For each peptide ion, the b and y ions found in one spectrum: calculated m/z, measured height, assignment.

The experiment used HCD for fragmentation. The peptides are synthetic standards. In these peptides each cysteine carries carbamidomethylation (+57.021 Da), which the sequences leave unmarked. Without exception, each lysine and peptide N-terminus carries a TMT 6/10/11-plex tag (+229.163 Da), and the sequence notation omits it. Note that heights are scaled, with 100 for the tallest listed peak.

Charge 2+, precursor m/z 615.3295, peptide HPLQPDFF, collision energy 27
166.086	4	y1
313.155	22	y2
353.216	50	b4(2+)
367.229	36	b1
401.742	2	b5(2+)
428.182	2	y3
459.256	61	b6(2+)
464.282	2	b2
525.234	58	y4
532.790	18	b7(2+)
577.366	28	b3
653.293	3	y5
705.424	100	b4
863.430	3	y7
917.504	11	b6
1064.573	1	b7

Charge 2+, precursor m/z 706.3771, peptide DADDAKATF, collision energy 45
166.086	5	y1
267.134	2	y2
345.197	81	b1
416.234	19	b2
531.261	61	b3
537.795	13	b6(2+)
573.314	3	b7(2+)
646.288	100	b4
695.429	5	y4
717.325	21	b5
766.466	11	y5
881.493	4	y6
996.520	2	y7
1067.557	2	y8

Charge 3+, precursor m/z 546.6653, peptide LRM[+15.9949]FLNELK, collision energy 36
245.184	3	y2(2+)
250.181	22	b2(2+)
323.699	4	b3(2+)
343.254	9	b1
366.726	2	y4(2+)
376.276	100	y1
397.233	4	b4(2+)
453.775	4	b5(2+)
489.360	88	y2
499.355	5	b2
510.797	4	b6(2+)
575.318	12	b7(2+)
618.402	40	y3
631.860	3	b8(2+)
732.445	60	y4
845.529	11	y5
906.543	1	b5
992.598	15	y6
1149.629	2	b7

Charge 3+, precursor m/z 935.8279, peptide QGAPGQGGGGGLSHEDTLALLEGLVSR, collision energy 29
175.119	7	y1
358.229	10	b1
486.287	33	b3
531.325	37	y5
660.367	15	y6
695.855	27	b14(2+)
760.376	73	b15(2+)
773.452	42	y7
776.920	35	y14(2+)
817.890	56	b16(2+)
820.436	15	y15(2+)
868.414	48	b17(2+)
882.463	10	b8
886.536	43	y8
905.489	12	y17(2+)
924.956	60	b18(2+)
957.573	64	y9
960.474	100	b19(2+)
1017.016	69	b20(2+)
1019.532	28	y21(2+)
1053.527	10	b11
1070.657	15	y10
1073.558	27	b21(2+)
1138.079	17	b22(2+)
1160.598	61	y24(2+)
1166.612	63	b12
1171.704	15	y11
1224.628	17	y26(2+)
1253.644	35	b13
1286.731	52	y12
1415.774	56	y13
1639.865	12	y15

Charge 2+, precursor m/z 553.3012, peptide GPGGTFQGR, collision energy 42
175.119	100	y1
232.140	12	y2
287.192	68	b1
360.199	16	y3
410.209	6	y8(2+)
441.266	14	b3
498.287	35	b4
599.335	97	b5
665.337	11	y6
722.358	18	y7
746.403	42	b6
819.411	46	y8
874.462	23	b7

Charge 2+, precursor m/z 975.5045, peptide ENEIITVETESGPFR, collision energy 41
175.119	49	y1
322.187	2	y2
359.213	56	b1
419.240	12	y3
473.256	35	b2
476.262	17	y4
563.294	45	y5
602.298	100	b3
692.336	5	y6
715.382	46	b4
793.384	18	y7
828.466	21	b5
922.427	5	y8
929.514	14	b6
1021.495	6	y9
1028.583	3	b7
1122.543	10	y10
1157.625	3	b8
1235.627	9	y11
1348.711	4	y12
1591.796	1	y14

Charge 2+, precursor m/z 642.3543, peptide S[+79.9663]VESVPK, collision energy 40
376.276	9	y1
397.169	10	b1
473.328	100	y2
572.397	6	y3
625.280	3	b3
659.429	8	y4
788.472	5	y5
887.540	4	y6

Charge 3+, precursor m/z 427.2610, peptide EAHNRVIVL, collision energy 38
132.102	13	y1
231.170	3	y2
284.158	5	b3(2+)
359.213	10	b1
419.230	100	b5(2+)
430.250	12	b2
468.764	49	b6(2+)
525.306	32	b7(2+)
567.309	4	b3
574.841	2	b8(2+)
681.352	2	b4
713.467	3	y6

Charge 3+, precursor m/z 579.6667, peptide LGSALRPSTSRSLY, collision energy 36
182.081	31	y1
295.165	9	y2
343.254	17	b1
400.276	31	b2
414.269	94	b6(2+)
455.735	14	y8(2+)
487.308	23	b3
506.311	6	b8(2+)
556.835	11	b9(2+)
558.345	100	b4
590.328	3	y10(2+)
600.351	14	b10(2+)
625.330	6	y5
671.429	26	b5
697.873	34	y13(2+)
726.378	11	y6
813.410	11	y7
910.463	86	y8

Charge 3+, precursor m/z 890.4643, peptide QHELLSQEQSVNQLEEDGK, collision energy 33
248.147	1	b2(2+)
312.669	23	b3(2+)
358.229	14	b1
369.211	36	b4(2+)
376.276	14	y1
425.753	24	b5(2+)
433.297	100	y2
469.269	13	b6(2+)
495.288	15	b2
533.298	18	b7(2+)
548.324	42	y3
597.819	49	b8(2+)
624.330	30	b3
661.849	32	b9(2+)
677.367	46	y4
705.365	22	b10(2+)
737.414	36	b4
754.899	2	b11(2+)
802.902	2	y12(2+)
806.409	60	y5
811.920	8	b12(2+)
850.498	41	b5
866.931	1	y13(2+)
875.950	10	b13(2+)
919.493	39	y6
932.492	2	b14(2+)
937.530	12	b6
1047.552	11	y7
1065.589	9	b7
1161.595	19	y8
1194.632	11	b8
1260.663	4	y9
1322.690	5	b9
1347.695	4	y10
1409.722	2	b10
1508.791	1	b11